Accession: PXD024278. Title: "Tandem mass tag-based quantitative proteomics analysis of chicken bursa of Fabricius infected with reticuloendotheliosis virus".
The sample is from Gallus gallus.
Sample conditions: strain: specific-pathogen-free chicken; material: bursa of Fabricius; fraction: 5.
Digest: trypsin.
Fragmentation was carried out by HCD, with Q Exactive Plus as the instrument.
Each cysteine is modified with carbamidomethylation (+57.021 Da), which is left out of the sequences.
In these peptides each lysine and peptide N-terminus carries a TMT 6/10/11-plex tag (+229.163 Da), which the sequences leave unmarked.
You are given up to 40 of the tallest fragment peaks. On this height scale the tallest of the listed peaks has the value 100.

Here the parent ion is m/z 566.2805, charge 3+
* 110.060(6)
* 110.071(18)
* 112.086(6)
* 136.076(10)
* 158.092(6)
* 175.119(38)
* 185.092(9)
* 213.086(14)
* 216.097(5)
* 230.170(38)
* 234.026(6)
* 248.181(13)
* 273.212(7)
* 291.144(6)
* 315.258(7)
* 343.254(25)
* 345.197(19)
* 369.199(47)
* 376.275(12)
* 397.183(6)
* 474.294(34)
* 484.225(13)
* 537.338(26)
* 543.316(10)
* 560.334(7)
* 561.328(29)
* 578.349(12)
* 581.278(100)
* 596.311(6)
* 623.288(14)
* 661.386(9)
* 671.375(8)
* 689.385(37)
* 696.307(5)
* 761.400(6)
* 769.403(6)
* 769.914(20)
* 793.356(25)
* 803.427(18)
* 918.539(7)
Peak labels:
175.119	y1 +R
369.199	y3 +GH
484.225	y4 +D
581.278	y5 +P
291.144	y5++
696.307	y6 +D
793.356	y7 +P
397.183	y7++
343.254	b1 +L
474.294	b2 +M
561.328	b3 +S
689.385	b4 +Q
803.427	b5 +N
158.092	y1-NH3
543.316	b3-H2O
671.375	b4-H2O
315.258	a1
661.386	a4
185.092	PD-CO internal
213.086	PD internal
216.097	SQ internal
110.071	imm. H
112.086	imm. R-NH3
230.170	tag ion
Putative peptide: LMSQNTPDPDGHR (99%)
Elemental formula: C67[13C]4H114N21[15N]O24S
Calculated mass: 1695.8202 Da
Precursor mass error: -0.3 ppm
Explained intensity: 75%
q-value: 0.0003
Precursor neutral mass: 1695.820 Da